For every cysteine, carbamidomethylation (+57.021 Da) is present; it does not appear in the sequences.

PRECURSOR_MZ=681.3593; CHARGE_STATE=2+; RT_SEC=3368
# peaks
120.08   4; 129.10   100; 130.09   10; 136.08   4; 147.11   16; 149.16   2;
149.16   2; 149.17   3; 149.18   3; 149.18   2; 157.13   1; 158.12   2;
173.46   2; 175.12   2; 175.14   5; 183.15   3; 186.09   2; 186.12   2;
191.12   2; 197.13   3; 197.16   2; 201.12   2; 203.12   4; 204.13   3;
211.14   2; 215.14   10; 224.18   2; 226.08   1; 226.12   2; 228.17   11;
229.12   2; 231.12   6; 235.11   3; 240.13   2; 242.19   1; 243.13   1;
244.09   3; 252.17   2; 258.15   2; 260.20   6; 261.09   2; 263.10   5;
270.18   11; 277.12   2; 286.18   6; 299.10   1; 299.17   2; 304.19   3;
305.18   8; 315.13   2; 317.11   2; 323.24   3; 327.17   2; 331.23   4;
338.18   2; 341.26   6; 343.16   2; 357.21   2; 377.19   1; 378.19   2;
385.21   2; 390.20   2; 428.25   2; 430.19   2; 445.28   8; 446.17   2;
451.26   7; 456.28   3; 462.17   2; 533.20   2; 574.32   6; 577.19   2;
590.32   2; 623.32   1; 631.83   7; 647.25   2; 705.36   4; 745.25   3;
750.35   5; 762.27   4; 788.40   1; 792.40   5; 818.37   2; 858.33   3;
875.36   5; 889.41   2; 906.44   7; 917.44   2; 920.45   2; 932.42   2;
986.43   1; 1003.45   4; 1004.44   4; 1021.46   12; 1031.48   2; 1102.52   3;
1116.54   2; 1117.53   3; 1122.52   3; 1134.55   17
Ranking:
  VKLDNSMENAIK - 0.99
Modified residues: none
Formula: C57H100N16O20S
Share of listed intensity explained: 60%
Cleavages seen: 11 of 11
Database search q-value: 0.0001
From protein: Ribosome-binding factor A (rbfA, Q8RHJ7)
Organism: Fusobacterium nucleatum
Marked peaks:
- 129.10: y1-H2O
- 130.09: y1-NH3
- 147.11: y1
- 211.14: b2-NH3
- 228.17: b2
- 242.19: y2-H2O
- 260.20: y2
- 299.10: internal DNS-H2O
- 299.17: internal NAI
- 315.13: internal ENA
- 317.11: internal DNS
- 323.24: b3-H2O
- 331.23: y3
- 341.26: b3
- 343.16: internal LDN
- 357.21: internal KLD
- 428.25: y4-NH3
- 430.19: internal LDNS
- 445.28: y4
- 446.17: internal MENA
- 456.28: b4
- 462.17: internal NSME
- 574.32: y5
- 623.32: y11-NH3++
- 631.83: y11++
- 705.36: y6
- 788.40: b7
- 792.40: y7
- 889.41: y8-NH3
- 906.44: y8
- 917.44: b8
- 1003.45: y9-H2O
- 1004.44: y9-NH3
- 1021.46: y9
- 1031.48: b9
- 1102.52: b10
- 1116.54: y10-H2O
- 1117.53: y10-NH3
- 1134.55: y10

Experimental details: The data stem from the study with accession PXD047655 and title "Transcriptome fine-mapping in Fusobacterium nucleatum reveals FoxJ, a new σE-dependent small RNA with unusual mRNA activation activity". Organism: Fusobacterium nucleatum subsp. nucleatum ATCC 23726. Experimental condition: strain: ATCC 23726; material: cells; genome: NZ_CP028109.1. Digest: trypsin. Acquisition: HCD on Orbitrap Fusion.